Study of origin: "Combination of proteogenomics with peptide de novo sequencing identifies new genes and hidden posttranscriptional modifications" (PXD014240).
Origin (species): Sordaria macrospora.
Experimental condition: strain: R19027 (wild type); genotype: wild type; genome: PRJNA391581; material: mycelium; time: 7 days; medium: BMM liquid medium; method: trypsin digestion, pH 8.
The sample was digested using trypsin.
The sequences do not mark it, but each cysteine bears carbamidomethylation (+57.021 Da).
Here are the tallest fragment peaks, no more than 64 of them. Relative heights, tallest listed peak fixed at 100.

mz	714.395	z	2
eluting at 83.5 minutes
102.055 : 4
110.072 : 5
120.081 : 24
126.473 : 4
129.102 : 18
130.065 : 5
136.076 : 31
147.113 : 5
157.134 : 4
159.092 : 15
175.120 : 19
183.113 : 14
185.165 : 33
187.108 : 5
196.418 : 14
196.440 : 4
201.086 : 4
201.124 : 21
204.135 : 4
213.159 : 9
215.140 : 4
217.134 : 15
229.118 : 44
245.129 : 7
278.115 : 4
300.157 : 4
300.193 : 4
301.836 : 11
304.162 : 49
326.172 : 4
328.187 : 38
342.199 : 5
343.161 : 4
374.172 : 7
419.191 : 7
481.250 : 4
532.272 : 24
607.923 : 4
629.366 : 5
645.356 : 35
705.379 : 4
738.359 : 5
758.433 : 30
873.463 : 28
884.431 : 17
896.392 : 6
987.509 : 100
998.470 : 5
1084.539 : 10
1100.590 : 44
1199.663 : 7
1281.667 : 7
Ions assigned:
102.055  imm. E
175.120  y1+
185.165  int VL-CO
201.124  a2+
213.159  int VL
229.118  b2+
300.193  a3+
304.162  y2+
328.187  b3+
343.161  int LND
419.191  y3+
532.272  y4+
645.356  y5+
705.379  precursor-H2O++
758.433  y6+
873.463  y7+
987.509  y8+
1100.590  y9+
1199.663  y10+
Best hit: LDVLNDLLLDER
Estimated confidence: high, 90%
PTMs: none; Chemical formula: C62H106N16O22; Calculated monoisotopic mass: 1426.7668 Da; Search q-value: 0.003; Source protein: Uncharacterized protein (SMACR_01474, A0A8S8ZUC3); Species: Sordaria macrospora; Peptide ends: one end was not made by the enzyme; Residues whose order the peaks leave open: L1-D2